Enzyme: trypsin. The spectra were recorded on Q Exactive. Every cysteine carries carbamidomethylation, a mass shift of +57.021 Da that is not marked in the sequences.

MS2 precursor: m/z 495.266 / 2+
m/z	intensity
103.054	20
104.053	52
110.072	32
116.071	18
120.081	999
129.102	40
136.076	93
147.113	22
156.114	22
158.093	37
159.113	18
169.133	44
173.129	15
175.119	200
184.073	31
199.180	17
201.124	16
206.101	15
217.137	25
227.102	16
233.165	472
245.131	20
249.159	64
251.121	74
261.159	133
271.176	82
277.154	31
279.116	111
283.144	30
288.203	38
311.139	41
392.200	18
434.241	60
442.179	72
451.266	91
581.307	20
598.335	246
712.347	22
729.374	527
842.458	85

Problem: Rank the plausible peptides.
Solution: FLMFYIR
Conf.: firm

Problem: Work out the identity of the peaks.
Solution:
104.053: immonium M
120.081: immonium F
136.076: immonium Y
158.093: y1-NH3
175.119: y1
217.137: internal-LM-CO
233.165: a2
245.131: internal-LM
249.159: internal-YI-CO
251.121: internal-MF-CO
261.159: b2
271.176: y2-NH3
277.154: internal-YI
279.116: internal-MF
283.144: internal-FY-CO
288.203: y2
311.139: internal-FY
392.200: b3
434.241: y3-NH3
442.179: internal-MFY
451.266: y3
581.307: y4-NH3
598.335: y4
712.347: y5-NH3
729.374: y5
842.458: y6